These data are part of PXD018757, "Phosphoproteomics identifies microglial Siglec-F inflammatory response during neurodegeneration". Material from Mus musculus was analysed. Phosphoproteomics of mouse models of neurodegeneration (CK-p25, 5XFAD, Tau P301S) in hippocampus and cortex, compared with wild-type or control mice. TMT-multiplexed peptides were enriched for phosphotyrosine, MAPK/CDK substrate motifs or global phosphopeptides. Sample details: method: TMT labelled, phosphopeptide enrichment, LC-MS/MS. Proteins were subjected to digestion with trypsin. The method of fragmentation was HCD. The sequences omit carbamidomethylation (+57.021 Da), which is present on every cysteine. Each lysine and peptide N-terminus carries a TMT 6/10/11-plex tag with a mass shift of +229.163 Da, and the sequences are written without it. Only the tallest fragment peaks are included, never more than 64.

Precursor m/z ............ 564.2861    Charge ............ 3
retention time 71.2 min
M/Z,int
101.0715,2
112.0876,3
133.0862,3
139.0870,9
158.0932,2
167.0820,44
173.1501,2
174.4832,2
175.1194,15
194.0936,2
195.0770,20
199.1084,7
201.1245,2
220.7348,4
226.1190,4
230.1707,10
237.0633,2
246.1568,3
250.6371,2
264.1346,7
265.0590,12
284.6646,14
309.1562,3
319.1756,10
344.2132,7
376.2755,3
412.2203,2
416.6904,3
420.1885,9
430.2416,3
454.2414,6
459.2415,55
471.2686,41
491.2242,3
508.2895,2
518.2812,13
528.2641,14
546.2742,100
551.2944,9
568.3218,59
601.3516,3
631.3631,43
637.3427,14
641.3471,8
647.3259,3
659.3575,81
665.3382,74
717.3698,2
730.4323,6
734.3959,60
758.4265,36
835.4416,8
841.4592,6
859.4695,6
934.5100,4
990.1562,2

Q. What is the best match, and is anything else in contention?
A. NDSIVTPS[Phospho]PPQAR
Probability correct: 99%

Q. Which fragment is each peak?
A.
  546.2742 b3+
  659.3575 b4+
  734.3959 y7-H3PO4+
  568.3218 y5+
  459.2415 b2+
  631.3631 a4+
  471.2686 y4+
  758.4265 b5+
  175.1194 y1+
  528.2641 b3-H2O+
  284.6646 y5++
  637.3427 y6-H3PO4+
  518.2812 a3+
  265.0590 internal PS[Phospho]
  230.1707 cleaved tag
  319.1756 y6-H3PO4++
  551.2944 y5-NH3+
  835.4416 y8-H3PO4+
  641.3471 b4-H2O+
  199.1084 internal TP
  344.2132 b1+
  730.4323 a5+
  859.4695 b6+
  454.2414 y4-NH3+
  841.4592 b6-H2O+
  226.1190 internal PQ
  934.5100 y9-H3PO4+
  416.6904 y7++
  246.1568 y2+
  112.0876 immonium R-NH3
  201.1245 internal SI
  101.0715 immonium Q
  158.0932 y1-NH3+
  237.0633 internal PS[Phospho]-CO

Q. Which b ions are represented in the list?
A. b1, b2, b3, b4, b5 and b6.

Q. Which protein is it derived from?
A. Mitochondrial fission factor (Mff, Q6PCP5), residues 144 to 156.

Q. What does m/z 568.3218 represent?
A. That's y5+ at m/z 568.3218, in other words the last 5 residues (PPQAR), charge 1+.